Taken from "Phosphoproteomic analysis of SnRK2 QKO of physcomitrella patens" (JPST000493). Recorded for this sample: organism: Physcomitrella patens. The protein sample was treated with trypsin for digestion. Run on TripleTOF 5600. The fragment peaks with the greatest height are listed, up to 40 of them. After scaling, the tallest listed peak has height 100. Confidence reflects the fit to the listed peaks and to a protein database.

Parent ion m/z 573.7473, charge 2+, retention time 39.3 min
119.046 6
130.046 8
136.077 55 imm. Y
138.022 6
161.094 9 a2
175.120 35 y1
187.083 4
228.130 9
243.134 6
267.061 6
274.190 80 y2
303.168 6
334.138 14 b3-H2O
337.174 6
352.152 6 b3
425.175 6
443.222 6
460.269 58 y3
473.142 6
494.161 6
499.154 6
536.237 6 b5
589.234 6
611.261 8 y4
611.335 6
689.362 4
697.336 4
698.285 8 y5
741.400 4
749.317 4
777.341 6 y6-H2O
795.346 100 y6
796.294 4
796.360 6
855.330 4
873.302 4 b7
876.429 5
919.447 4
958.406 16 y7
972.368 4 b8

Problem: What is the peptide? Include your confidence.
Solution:
#1 TSYPSC[Trioxidation]WVR 0.90

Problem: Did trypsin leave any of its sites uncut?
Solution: There are none.

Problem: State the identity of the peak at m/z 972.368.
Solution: The signal at m/z 972.368 is annotated b8: the first 8 residues (TSYPSCWV), charge 1+.

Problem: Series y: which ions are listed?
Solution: y1, y2, y3, y4, y5, y6 and y7.